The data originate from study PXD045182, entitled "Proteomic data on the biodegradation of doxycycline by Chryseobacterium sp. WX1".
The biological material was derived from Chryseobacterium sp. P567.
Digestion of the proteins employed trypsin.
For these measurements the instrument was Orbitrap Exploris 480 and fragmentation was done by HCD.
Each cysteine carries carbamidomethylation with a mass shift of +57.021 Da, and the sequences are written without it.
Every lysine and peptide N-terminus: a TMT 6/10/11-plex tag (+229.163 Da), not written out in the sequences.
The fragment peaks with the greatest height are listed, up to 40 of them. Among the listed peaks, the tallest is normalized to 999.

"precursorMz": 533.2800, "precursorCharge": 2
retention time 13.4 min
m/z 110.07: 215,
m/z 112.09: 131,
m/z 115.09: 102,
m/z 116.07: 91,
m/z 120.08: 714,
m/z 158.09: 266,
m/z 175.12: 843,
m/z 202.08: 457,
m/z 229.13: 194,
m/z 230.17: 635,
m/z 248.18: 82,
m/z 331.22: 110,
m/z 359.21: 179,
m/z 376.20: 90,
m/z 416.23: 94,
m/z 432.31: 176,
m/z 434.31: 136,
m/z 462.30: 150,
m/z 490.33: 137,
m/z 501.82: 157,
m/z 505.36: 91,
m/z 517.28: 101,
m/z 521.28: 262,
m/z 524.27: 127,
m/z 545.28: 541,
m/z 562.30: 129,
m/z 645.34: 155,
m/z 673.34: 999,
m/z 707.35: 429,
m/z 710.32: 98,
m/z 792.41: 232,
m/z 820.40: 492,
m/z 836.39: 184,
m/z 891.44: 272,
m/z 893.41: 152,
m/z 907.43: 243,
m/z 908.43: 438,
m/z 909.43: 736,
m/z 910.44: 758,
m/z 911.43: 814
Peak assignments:
175.12,y1
521.28,y4
707.35,y6
359.21,b1
416.23,b2
545.28,b3
673.34,b4
820.40,b5
891.44,b6
158.09,y1-NH3
229.13,y2-NH3
376.20,y3-NH3
331.22,a1
517.28,a3
645.34,a4
792.41,a5
524.27,precursor-H2O++
112.09,imm(R-NH3)
120.08,imm(F)
230.17,whole tag
Possible sequences:
1. EGEQFAR, 0.99
Theoretical neutral mass: 1064.5454 Da
Precursor mass error: +0.1 ppm
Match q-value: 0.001
Protein: AraC family transcriptional regulator (EU348_21065, A0A411DT20)
Residues: 21-27
Observed mass: 1064.545 Da
Residues the ladder does not order: none